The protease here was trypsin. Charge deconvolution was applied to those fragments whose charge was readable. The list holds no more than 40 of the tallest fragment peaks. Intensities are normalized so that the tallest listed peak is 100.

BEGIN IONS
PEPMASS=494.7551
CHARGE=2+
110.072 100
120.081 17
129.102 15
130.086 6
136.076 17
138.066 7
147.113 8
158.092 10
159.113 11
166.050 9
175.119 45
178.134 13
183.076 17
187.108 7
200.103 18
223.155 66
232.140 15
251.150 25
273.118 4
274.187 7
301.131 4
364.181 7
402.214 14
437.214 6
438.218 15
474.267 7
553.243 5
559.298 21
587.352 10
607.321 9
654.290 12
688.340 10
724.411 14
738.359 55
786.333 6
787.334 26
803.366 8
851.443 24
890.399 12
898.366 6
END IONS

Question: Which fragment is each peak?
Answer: 175.119 is y1 | 607.321 is y5 | 738.359 is y6 | 851.443 is y7 | 251.150 is b2 | 158.092 is y1-NH3 | 402.214 is y3-NH3 | 364.181 is b3-H2O | 223.155 is a2 | 110.072 is immonium H | 120.081 is immonium F

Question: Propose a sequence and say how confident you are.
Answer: HIMTSPFR
Match confidence: 99%

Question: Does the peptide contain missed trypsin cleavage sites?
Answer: No missed cleavages.

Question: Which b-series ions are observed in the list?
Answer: b2.

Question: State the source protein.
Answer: Proteasome assembly chaperone 2 (LOC118277925, A0A9R0ER80, Spodoptera frugiperda), residues 131 to 138; the same sequence is also encoded elsewhere (other genes: 2).

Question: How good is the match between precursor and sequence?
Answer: The mass error is -0.4 ppm, as the calculated m/z is 494.7553.